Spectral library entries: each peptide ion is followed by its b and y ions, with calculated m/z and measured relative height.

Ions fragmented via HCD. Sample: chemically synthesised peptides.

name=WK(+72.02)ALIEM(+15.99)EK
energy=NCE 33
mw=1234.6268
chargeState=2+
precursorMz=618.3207
Ion m/z      height       annotation
--------------------------------------
147.1128     385          y1
276.1554     59           y2
387.2027     466          b2
423.1908     214          y3
458.2398     204          b3
552.2334     315          y4
571.3239     51           b4
665.3174     258          y5
778.4015     328          y6
849.4387     999          y7
960.4859     73           b7
1049.5547    281          y8

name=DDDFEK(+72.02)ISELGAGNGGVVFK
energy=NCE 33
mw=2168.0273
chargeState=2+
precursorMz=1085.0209
Ion m/z      height       annotation
--------------------------------------
147.1128     497          y1
231.0612     176          b2
294.1812     502          y2
346.0881     823          b3
393.2496     392          y3
549.3395     256          y5
606.3610     999          y6
622.1991     380          b5
822.3152     621          b6

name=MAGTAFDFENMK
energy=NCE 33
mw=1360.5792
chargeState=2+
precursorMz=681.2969
Ion m/z      height       annotation
--------------------------------------
147.1128     999          y1
203.0849     326          b2
260.1064     118          b3
278.1533     55           y2
392.1962     177          y3
521.2388     63           y4
668.3073     146          y5
783.3342     178          y6
930.4026     188          y7
1001.4397    115          y8

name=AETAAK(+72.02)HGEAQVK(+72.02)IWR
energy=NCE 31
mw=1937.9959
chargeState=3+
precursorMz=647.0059
Ion m/z      height       annotation
--------------------------------------
175.1190     999          y1
201.0870     314          b2
302.1347     107          b3
337.7029     38           y4++
361.1983     142          y2
373.1718     75           b4
391.1956     21           b7++
451.2664     17           y6++
583.7755     68           b11++
633.3097     12           b12++
648.3464     80           y10++
674.3984     100          y4
773.4669     120          y5
781.3839     6            b7
783.9230     19           y12++
819.4415     97           y13++
869.9654     179          y14++
934.4867     21           y15++
967.4479     11           b9
1038.4851    25           b10
1101.6051    19           y8
1158.6266    7            y9
1295.6855    34           y10

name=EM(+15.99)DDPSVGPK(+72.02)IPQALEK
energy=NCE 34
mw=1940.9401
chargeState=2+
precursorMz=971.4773
Ion m/z      height       annotation
--------------------------------------
147.1128     107          y1
276.1554     55           y2
277.0853     44           b2
389.2395     72           y3
460.2766     166          y4
507.1392     57           b4
685.3879     999          y6
790.2924     61           b7
798.4720     71           y7
1095.6409    78           y9
1152.6624    252          y10

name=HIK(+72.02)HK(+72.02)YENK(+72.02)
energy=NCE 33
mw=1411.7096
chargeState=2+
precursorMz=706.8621
Ion m/z      height       annotation
--------------------------------------
110.0706     852          immonium H
219.1339     987          y1
251.1503     410          b2
333.1768     929          y2
394.7243     847          b5++
451.2664     431          b3
462.2195     95           y3
476.2560     563          b6++
540.7773     683          b7++
588.3253     577          b4
597.7988     497          b8++
788.4413     999          b5
825.3989     83           y5
951.5047     556          b6
962.4578     215          y6
1080.5472    652          b7
1162.5739    244          y7
1194.5902    614          b8

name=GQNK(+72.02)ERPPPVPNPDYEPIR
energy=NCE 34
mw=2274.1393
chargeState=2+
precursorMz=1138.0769
Ion m/z      height       annotation
--------------------------------------
175.1190     269          y1
186.0873     38           b2
300.1302     37           b3
385.2558     422          y3
500.2463     76           b4
514.2984     27           y4
629.2889     35           b5
677.3617     999          y5
697.3591     45           y12++
745.8856     74           y13++
785.3900     493          b6
823.9361     147          y14++
889.4414     64           y7
945.9527     19           b16++
1003.4843    25           y8
1100.5371    186          y9
1175.6167    180          b10
1296.6583    63           y11
1386.7124    68           b12
1393.7111    92           y12
1490.7638    622          y13
1598.7921    570          b14
1761.8555    25           b15
1890.8981    101          b16

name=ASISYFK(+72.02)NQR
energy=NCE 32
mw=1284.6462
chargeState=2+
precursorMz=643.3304
Ion m/z      height       annotation
--------------------------------------
159.0764     199          b2
175.1190     124          y1
272.1605     101          b3
303.1775     68           y2
359.1925     105          b4
382.7061     74           y5++
417.2205     207          y3
464.2378     80           y6++
507.7538     27           y7++
522.2559     16           b5
556.2745     1            b9++
564.2958     32           y8++
607.8118     4            y9++
617.3365     362          y4
669.3243     1            b6
764.4050     705          y5
927.4683     522          y6
983.4833     4            b8
1014.5003    999          y7
1127.5844    71           y8
1214.6165    8            y9